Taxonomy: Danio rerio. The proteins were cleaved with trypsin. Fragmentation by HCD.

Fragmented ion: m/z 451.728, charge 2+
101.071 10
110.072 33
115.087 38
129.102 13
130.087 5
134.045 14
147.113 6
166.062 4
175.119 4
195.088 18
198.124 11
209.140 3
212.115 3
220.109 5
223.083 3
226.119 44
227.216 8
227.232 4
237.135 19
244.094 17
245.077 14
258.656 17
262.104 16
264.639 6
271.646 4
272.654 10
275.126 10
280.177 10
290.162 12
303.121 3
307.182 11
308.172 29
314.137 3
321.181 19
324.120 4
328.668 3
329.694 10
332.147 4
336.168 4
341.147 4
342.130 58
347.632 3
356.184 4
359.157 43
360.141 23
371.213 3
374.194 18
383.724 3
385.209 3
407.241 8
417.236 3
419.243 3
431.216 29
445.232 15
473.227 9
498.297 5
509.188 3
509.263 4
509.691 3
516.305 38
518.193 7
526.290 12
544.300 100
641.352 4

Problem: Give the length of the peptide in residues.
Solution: Residues: 8.

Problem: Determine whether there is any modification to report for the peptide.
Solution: No, nothing to report.

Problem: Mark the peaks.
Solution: [(134.045, "y1+ +D"), (262.104, "y2+ +Q"), (359.157, "y3+ +P"), (237.135, "b2+ +VH"), (374.194, "b3+ +H"), (431.216, "b4+ +G"), (544.300, "b5+ +L"), (272.654, "b5++"), (641.352, "b6+ +P"), (321.181, "b6++"), (385.209, "b7++ +Q"), (244.094, "y2-H2O+"), (245.077, "y2-NH3+"), (341.147, "y3-H2O+"), (342.130, "y3-NH3+"), (356.184, "b3-H2O+"), (526.290, "b5-H2O+"), (209.140, "a2+"), (516.305, "a5+"), (195.088, "internal HG"), (198.124, "internal PQ-CO"), (226.119, "internal PQ"), (275.126, "internal HH"), (308.172, "internal HGL"), (332.147, "internal HHG"), (445.232, "internal HHGL"), (101.071, "Imm-Q"), (110.072, "Imm-H")]

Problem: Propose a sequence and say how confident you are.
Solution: VHHGLPQD
Estimated probability: 99%